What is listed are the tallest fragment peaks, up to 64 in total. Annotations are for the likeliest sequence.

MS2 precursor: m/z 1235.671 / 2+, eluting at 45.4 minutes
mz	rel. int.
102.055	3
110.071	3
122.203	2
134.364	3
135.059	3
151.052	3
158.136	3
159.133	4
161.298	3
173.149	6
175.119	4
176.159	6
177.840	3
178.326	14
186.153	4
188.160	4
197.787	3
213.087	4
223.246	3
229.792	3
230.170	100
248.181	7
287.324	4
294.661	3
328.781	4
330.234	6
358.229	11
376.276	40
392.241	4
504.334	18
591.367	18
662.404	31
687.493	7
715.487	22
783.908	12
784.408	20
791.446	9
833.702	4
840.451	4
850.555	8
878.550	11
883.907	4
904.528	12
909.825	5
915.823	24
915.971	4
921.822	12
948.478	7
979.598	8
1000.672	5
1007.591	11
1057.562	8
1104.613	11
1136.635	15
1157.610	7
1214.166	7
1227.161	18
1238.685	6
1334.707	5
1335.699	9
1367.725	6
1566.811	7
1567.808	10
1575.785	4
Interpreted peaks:
y1 +K(+229.16): 376.276
y2 +Q: 504.334
y3 +S: 591.367
y4 +A: 662.404
y5 +E: 791.446
y6 +L: 904.528
y8 +AE: 1104.613
y10 +TQ(+0.98): 1334.707
b1 +(+229.16)-Q: 358.229
b2 +K(+229.16): 715.487
b3 +Y: 878.550
b4 +E: 1007.591
b5 +E: 1136.635
b9: 1566.811
b9^2: 783.908
b10^2 +L: 840.451
a1: 330.234
a2: 687.493
a3: 850.555
a4: 979.598
parent-NH3^2: 1227.161
imm. E: 102.055
cleaved tag: 230.170
b9^2 M+1: 784.408
b9 M+1: 1567.808
First choice: (+229.16)-QK(+229.16)YEETQ(+0.98)AELEASQK(+229.16) [probable]
Chemical formula: C99[13C]12H179N22[15N]3O37
Intensity explained: 66%
Bond coverage: 12 of 14
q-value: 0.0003
Source protein: Myosin-4 (Myh4, Q5SX39)
Neutral mass: 2469.327 Da
Stretches of unproven order: T6-Q7, A8-E9

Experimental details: The origin of the sample is Mus musculus. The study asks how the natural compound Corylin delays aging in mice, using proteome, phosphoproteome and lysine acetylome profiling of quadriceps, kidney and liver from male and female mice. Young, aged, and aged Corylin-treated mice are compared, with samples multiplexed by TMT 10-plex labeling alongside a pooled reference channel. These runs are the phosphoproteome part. Sample details: strain: C57BL/6J; material: quadriceps muscle; extract: TiO2 phosphopeptide enrichment (acetyl-lysine flow-through); sex: male; mixed groups: young, aged, aged + Corylin, pooled reference. Proteins were subjected to digestion with trypsin. MS instrument: Orbitrap Fusion Lumos.